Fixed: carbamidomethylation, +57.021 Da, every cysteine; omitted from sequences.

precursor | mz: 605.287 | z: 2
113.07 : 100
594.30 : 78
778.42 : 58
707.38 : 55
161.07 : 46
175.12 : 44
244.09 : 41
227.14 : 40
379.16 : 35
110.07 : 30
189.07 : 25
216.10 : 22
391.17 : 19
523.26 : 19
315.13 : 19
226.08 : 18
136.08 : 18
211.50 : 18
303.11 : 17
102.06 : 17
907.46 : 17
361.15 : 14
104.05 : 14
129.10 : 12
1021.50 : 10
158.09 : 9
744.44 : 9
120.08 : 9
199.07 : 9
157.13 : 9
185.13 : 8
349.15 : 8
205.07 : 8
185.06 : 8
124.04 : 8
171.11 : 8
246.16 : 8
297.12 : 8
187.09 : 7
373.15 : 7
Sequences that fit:
1) GMNEAIANYAR (almost certain)
PTMs: none
Chemical formula: C50H80N16O17S
Share of listed intensity explained: 62%
Backbone bonds with an ion: 8 of 10
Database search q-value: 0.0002
Neutral mass: 1208.559 Da
Annotated peaks: {"594.30": "y5", "778.42": "y7", "707.38": "y6", "161.07": "a2", "175.12": "y1", "244.09": "internal NE", "189.07": "b2", "216.10": "internal NE-CO", "523.26": "y4", "315.13": "internal NEA", "226.08": "internal NE-H2O", "136.08": "imm(Y)", "303.11": "b3", "102.06": "imm(E)", "907.46": "y8", "104.05": "imm(M)", "1021.50": "y9", "158.09": "y1-NH3", "157.13": "internal AI-CO", "185.13": "internal AI", "349.15": "internal ANY", "246.16": "y2", "297.12": "internal NEA-H2O"}

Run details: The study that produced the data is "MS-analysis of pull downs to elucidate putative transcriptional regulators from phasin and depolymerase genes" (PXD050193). The sample comes from Cupriavidus necator H16. Sample conditions: strain: Re2058/pCB113 (derived from H16); material: promoter pull-down eluate from crude protein extract; medium: mineral salts medium with canola oil and urea; treatment: promoter DNA pull-down. Protease used: trypsin. Acquisition was done on Q Exactive HF. Multiply charged fragments may be listed at their singly charged m/z, since the data were charge-deconvoluted.